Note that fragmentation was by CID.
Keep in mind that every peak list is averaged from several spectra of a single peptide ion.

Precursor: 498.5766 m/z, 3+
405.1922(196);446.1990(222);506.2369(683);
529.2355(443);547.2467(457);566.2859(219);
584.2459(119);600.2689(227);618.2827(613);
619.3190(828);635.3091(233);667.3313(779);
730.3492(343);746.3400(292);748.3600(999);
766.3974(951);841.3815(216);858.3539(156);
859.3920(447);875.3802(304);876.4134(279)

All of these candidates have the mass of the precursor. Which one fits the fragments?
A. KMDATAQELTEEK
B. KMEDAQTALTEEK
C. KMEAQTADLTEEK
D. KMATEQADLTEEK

Selected: A, KMDATAQELTEEK. b and y ions matched to peaks: 10 for A, 4 for B, 4 for C and 4 for D.

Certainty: near certain
Ions assigned: y(3)+ 405.1922, y(4)+ 506.2369, y(5)+ 619.3190, y(6)+ 748.3600, y(7)+ 876.4134, b(4)+ 446.1990, b(5)+ 547.2467, b(6)+ 618.2827, b(7)+ 746.3400, b(8)+ 875.3802, y(6)-H2O+ 730.3492, y(7)-NH3+ 859.3920, b(5)-H2O+ 529.2355, b(6)-H2O+ 600.2689, b(8)-NH3+ 858.3539